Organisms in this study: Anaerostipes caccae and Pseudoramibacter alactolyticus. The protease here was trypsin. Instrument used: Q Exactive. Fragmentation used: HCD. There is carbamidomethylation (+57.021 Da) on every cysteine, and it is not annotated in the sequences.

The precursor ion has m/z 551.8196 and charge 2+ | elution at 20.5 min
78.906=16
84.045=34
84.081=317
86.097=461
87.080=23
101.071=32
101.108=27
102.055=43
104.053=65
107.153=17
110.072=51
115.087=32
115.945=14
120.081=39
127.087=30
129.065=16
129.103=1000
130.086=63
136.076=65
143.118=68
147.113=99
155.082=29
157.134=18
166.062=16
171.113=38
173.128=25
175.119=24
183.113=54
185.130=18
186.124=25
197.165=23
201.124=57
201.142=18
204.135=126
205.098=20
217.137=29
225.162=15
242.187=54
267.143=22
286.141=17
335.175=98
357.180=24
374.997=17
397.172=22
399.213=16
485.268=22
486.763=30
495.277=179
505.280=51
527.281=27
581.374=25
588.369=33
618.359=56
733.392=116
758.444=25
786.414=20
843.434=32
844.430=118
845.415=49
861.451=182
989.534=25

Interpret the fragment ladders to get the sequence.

Taking the precursor at m/z 551.8196 with its charge of 2+, we get a neutral mass of 1101.625 Da.

y series read C-terminus first; origin at water plus a proton (19.018):
y1 147.113: +128.095 = K
y2 204.135: +57.022 = G
y3 335.175: +131.040 = M
y5 505.280: +170.105 = perhaps A + V, or G + L/I (order unknown)
y6 618.359: +113.079 = L/I
y7 733.392: +115.033 = D
y8 861.451: +128.059 = Q
Taking the last y ion from MH+ leaves 241.18 = perhaps K + L/I (order unknown)

Reading from the N-terminal end, the b series starts at a proton (1.007):
b2 242.187: +241.180 = perhaps K + L/I (order unknown)
b4 485.268: +243.081 = perhaps D + Q, or E + N, or G + W (order unknown)

Sequence with mass gaps: [241.180 Da]QDL[170.105 Da]MGK. L is written for L/I.

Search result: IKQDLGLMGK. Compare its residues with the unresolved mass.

241.180: IK, 241.179 by calculation
170.105: GL, 170.106 by calculation
Total: 1101.622 Da calculated, 1101.625 Da from the precursor.

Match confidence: 0.99
Annotated peaks:
- 84.045: imm Q-NH3
- 84.081: imm K-NH3
- 86.097: imm L/I
- 101.071: imm Q
- 101.108: imm K
- 104.053: imm M
- 129.103: y1-H2O
- 130.086: y1-NH3
- 143.118: internal-LG-CO
- 147.113: y1
- 171.113: internal-LG
- 186.124: y2-H2O
- 204.135: y2
- 225.162: b2-NH3
- 242.187: b2
- 286.141: internal-DLG
- 335.175: y3
- 357.180: internal-QDL
- 485.268: b4
- 486.763: y9-NH3++
- 495.277: y9++
- 505.280: y5
- 618.359: y6
- 733.392: y7
- 843.434: y8-H2O
- 844.430: y8-NH3
- 861.451: y8